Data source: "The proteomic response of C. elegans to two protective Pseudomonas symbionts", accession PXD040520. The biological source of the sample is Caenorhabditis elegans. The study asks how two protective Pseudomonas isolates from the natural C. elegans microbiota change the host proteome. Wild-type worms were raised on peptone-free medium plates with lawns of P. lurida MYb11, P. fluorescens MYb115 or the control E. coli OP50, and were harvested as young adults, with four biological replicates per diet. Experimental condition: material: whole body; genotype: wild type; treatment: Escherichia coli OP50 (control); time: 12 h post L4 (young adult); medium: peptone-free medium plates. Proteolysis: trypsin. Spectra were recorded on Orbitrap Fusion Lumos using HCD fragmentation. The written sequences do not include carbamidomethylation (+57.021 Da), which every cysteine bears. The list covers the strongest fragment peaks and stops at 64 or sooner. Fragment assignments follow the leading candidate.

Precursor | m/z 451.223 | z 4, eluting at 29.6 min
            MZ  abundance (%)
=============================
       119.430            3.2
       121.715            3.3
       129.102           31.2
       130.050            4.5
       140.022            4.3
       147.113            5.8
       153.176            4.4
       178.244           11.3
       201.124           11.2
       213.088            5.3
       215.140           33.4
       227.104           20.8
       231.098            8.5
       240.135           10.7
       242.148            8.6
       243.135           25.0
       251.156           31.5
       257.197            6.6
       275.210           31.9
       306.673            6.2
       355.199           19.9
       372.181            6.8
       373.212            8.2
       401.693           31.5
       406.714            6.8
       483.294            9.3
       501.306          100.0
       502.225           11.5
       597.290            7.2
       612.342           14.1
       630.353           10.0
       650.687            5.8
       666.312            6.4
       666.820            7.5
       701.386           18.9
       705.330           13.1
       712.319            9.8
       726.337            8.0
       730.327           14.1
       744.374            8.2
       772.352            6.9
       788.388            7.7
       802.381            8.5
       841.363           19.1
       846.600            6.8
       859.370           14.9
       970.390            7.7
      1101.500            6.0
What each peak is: 147.11 is y1, 275.21 is y2, 501.31 is y4, 251.16 is y4^2+, 630.35 is y5, 701.39 is y6, 243.14 is b2, 372.18 is b3, 1101.50 is b9, 129.10 is y1-H2O, 257.20 is y2-H2O, 483.29 is y4-H2O, 242.15 is y4-H2O^2+, 612.34 is y5-H2O, 306.67 is y5-H2O^2+, 406.71 is y7-H2O^2+, 215.14 is a2, 227.10 is internal EP, 355.20 is internal PEK
Matches:
1. IEEVKEEDEAEPEKK (prob. 99%)
Chemical formula: C76H124N18O32
Theoretical neutral mass: 1800.8629 Da
Bond coverage: 7 of 14
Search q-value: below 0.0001
Protein's organism: Caenorhabditis elegans
Stretches of unproven order: I1-E2, V4-E9, P12-E13